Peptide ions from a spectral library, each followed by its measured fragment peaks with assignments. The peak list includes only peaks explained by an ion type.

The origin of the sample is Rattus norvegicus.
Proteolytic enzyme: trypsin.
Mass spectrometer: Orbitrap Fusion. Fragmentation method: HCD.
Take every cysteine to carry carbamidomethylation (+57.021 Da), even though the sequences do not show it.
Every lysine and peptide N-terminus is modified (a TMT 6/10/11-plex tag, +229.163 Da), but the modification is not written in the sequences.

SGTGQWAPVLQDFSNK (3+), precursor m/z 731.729
120.081	9 <imm. F>
141.102	2 <internal AP-CO>
159.092	65 <imm. W>
169.097	2 <internal AP>
169.133	36 <internal PV-CO>
186.087	1 <internal GQ>
197.128	21 <internal PV>
198.087	2 <internal GTG-H2O>
216.097	1 <internal GTG>
230.170	50 <tag ion>
235.107	4 <internal FS>
242.150	4 <internal LQ>
244.092	8 <internal QD>
289.207	2 <a1>
310.212	8 <internal PVL>
317.202	6 <b1>
357.177	7 <internal LQD>
374.224	4 <b2>
376.276	18 <y1>
438.270	2 <internal PVLQ>
447.277	3 <a3>
473.292	4 <y2-NH3>
475.271	10 <b3>
490.318	20 <y2>
504.299	1 <a4>
514.280	1 <b4-H2O>
532.293	15 <b4>
553.298	4 <internal PVLQD>
559.342	2 <y3-H2O>
560.324	2 <y3-NH3>
577.351	29 <y3>
632.356	31 <a5>
642.339	1 <b5-H2O>
660.351	100 <b5>
724.418	23 <y4>
818.435	25 <a6>
822.420	3 <y5-NH3>
829.405	1 <b6-NH3>
831.446	2 <y12^2>
839.445	14 <y5>
846.429	30 <b6>
889.472	7 <a7>
899.458	2 <b7-H2O>
900.447	1 <b7-NH3>
917.466	33 <b7>
949.495	2 <y6-H2O>
950.479	4 <y6-NH3>
967.503	11 <y6>
1080.584	5 <y7>
1085.594	2 <a9>
1113.583	4 <b9>
1179.663	1 <y8>
1276.708	2 <y9>
Conf.: very strong, 99%

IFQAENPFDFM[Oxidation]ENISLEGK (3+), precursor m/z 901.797
120.081	29 <imm. F>
200.139	4 <internal NI-CO>
201.087	3 <internal AE>
212.103	3 <internal NP>
217.133	15 <internal PF-CO>
226.082	9 <internal EN-H2O>
228.134	4 <internal NI>
230.170	78 <tag ion>
235.108	4 <internal FD-CO>
244.093	6 <internal EN>
245.128	6 <internal PF>
249.090	3 <internal M[Oxidation]E-CO>
259.074	4 <internal M[Oxidation]E-H2O>
263.102	4 <internal FD>
276.134	5 <internal FQ>
277.085	10 <internal M[Oxidation]E>
295.111	8 <internal FM[Oxidation]>
315.259	17 <a1>
343.254	36 <b1>
360.155	62 <internal PFD>
373.117	3 <internal M[Oxidation]EN-H2O>
376.276	23 <y1>
391.128	5 <internal M[Oxidation]EN>
410.138	5 <internal DFM[Oxidation]>
424.154	3 <internal FM[Oxidation]E>
433.297	64 <y2>
462.328	5 <a2>
474.198	7 <internal NPFD>
490.323	32 <b2>
507.224	4 <internal PFDF>
544.329	8 <y3-H2O>
562.340	46 <y3>
590.386	13 <a3>
618.382	56 <b3>
661.423	9 <a4>
672.393	3 <b4-NH3>
675.424	25 <y4>
689.419	41 <b4>
744.446	4 <y5-H2O>
762.456	70 <y5>
783.301	3 <internal PFDFM[Oxidation]E>
790.466	15 <a5>
818.461	63 <b5>
857.529	3 <y6-H2O>
875.540	11 <y6>
904.510	17 <a6>
914.496	3 <b6-H2O>
915.478	8 <b6-NH3>
932.504	100 <b6>
989.584	6 <y7>
1029.556	4 <b7>
1118.627	6 <y8>
1148.629	4 <a8>
1176.624	5 <b8>
1291.652	15 <b9>
1438.717	3 <b10>
Conf.: very strong, 99%

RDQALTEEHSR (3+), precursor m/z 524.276
158.092	20 <y1-NH3>
175.119	100 <y1>
193.639	28 <b1^2>
230.170	51 <tag ion>
251.153	48 <b2^2>
262.151	44 <y2>
267.109	16 <internal EH>
306.669	19 <b3-NH3^2>
315.182	37 <b3^2>
350.703	18 <b4^2>
399.210	46 <y3>
407.242	30 <b5^2>
484.273	25 <b2-NH3>
501.299	34 <b2>
518.274	30 <parent-H2O^3>
518.602	31 <parent-NH3^3>
522.288	75 <b7^2>
528.252	32 <y4>
586.811	58 <b8^2>
612.330	52 <b3-NH3>
640.272	19 <y5-NH3>
657.294	37 <y5>
683.369	67 <b4-NH3>
758.343	68 <y6>
Conf.: very strong, 99%

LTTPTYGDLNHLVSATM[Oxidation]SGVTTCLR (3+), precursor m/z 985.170
136.075	35 <imm. Y>
158.092	7 <y1-NH3>
175.119	27 <y1>
230.170	100 <tag ion>
271.176	7 <y2-NH3>
288.203	9 <y2>
315.259	36 <a1>
336.119	14 <internal YGD>
343.255	59 <b1>
365.193	13 <internal LNH>
426.292	5 <b2-H2O>
431.207	10 <y3-NH3>
444.302	41 <b2>
448.233	9 <y3>
517.355	17 <a3>
527.340	20 <b3-H2O>
534.219	17 <internal PTYGD>
545.350	87 <b3>
549.282	13 <y4>
633.303	6 <y5-NH3>
650.329	7 <y5>
715.455	7 <a5>
721.878	11 <b11^2>
725.440	19 <b5-H2O>
743.451	45 <b5>
778.419	6 <b12^2>
806.419	12 <y7>
878.519	10 <a6>
893.449	16 <y8>
906.513	20 <b6>
963.534	11 <b7>
976.487	10 <y9-CH4SO>
1077.538	15 <y10-CH4SO>
1078.561	88 <b8>
1148.572	14 <y11-CH4SO>
1191.647	17 <b9>
1235.604	34 <y12-CH4SO>
1277.695	11 <a10>
1305.689	49 <b10>
1334.672	32 <y13-CH4SO>
1447.757	13 <y14-CH4SO>
Conf.: very strong, 99%